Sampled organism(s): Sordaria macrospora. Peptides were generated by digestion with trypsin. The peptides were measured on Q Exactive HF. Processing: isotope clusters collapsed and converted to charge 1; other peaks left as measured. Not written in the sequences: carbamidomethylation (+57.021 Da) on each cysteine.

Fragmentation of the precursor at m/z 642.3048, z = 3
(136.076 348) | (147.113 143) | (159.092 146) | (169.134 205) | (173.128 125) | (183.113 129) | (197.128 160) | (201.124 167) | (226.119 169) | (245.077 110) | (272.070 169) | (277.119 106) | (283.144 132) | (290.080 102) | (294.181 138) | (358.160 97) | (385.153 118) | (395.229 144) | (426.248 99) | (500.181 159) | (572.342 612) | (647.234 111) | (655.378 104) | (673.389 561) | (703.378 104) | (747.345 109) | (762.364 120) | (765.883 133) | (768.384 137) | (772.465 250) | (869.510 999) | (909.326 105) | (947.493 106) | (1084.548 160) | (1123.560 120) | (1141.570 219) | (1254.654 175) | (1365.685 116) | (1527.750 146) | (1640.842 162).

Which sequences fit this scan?
ECLDEFDFPVTPQLSK
Match confidence: confident
Next best: none close

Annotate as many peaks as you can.
ion	m/z
y8	869.51
y5	572.34
y6	673.39
internal PV-CO	169.13
b2-H2O	272.07
internal PQ	226.12
internal VT	201.12
internal PV	197.13
b4-H2O	500.18
internal PVTP	395.23
y1	147.11
internal VT-H2O	183.11
internal VT-CO	173.13
b3-H2O	385.15
b5	647.23
internal DE	245.08
internal EF	277.12
b7	909.33
y6-H2O	655.38
b2	290.08
internal LDE	358.16

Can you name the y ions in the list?
y1, y5, y6 and y8.

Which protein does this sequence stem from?
Transport protein USO1 (SMACR_09359, A0A8S8ZFR5), residues 719 to 734.

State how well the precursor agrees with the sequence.
The calculated m/z equals 642.3048; accordingly, the error equals +0.1 ppm.

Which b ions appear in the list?
b2, b5 and b7.